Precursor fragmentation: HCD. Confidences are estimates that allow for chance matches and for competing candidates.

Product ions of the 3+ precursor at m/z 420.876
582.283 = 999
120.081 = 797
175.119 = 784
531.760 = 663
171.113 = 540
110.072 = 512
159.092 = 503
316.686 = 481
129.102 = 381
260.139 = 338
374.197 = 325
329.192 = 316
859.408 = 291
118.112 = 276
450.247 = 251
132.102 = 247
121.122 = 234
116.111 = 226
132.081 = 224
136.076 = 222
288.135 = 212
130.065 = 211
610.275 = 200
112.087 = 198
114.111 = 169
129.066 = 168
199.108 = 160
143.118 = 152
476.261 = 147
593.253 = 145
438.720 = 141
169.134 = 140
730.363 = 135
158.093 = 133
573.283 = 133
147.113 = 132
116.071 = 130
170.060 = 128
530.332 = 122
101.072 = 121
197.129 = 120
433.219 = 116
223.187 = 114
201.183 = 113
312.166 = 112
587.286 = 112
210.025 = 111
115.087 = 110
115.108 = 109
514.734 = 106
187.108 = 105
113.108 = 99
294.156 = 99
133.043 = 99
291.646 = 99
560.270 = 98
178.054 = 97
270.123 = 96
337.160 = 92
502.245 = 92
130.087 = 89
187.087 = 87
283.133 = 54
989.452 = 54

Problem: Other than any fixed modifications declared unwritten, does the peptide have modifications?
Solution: No, none.

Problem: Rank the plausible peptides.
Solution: PTWEDRFPGR
ID confidence: 99%

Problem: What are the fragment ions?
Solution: 175.119: y1 +R, 329.192: y3 +PG, 476.261: y4 +F, 316.686: y5(2+) +R, 374.197: y6(2+) +D, 438.720: y7(2+) +E, 531.760: y8(2+) +W, 582.283: y9(2+) +T, 199.108: b2 +PT, 158.093: y1-17, 312.166: y3-17, 730.363: y6-17, 859.408: y7-17, 573.283: y9-18(2+), 171.113: a2, 260.139: int TW-28, 270.123: int TW-18, 288.135: int TW, 112.087: Imm-R-17, 120.081: Imm-F, 159.092: Imm-W

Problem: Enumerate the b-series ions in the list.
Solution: b2.